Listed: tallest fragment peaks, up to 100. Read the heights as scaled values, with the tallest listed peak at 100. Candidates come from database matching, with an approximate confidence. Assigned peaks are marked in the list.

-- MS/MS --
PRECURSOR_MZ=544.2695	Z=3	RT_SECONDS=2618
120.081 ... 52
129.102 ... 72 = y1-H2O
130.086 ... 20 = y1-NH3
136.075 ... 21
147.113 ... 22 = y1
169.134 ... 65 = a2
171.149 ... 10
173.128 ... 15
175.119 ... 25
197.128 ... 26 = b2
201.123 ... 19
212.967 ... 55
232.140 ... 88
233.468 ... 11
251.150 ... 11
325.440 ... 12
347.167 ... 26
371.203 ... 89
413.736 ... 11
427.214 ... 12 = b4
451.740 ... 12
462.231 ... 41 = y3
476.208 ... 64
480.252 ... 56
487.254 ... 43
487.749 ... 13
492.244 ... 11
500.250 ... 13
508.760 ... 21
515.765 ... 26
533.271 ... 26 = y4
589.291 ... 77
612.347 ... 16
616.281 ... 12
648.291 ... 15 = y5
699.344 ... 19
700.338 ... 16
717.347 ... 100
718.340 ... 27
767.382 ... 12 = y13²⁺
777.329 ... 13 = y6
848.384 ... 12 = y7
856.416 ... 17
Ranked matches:
1. PVTEKDLAEDAPW[Dioxidation]K (0.90)
Formula: C72H111N17O26 | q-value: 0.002 | Taxon: Bos taurus | Precursor neutral mass: 1629.787 Da | Residues whose order the peaks leave open: T3-E4, K5-L7, P12-W13

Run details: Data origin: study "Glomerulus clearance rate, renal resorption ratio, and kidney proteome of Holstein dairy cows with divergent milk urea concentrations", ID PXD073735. The analysed material came from Bos taurus. Recorded for this sample: strain: German Holstein; material: kidney cortex and medulla; medium: total mixed ration, 15% crude protein. Proteolysis: trypsin. The instrument was Q Exactive HF.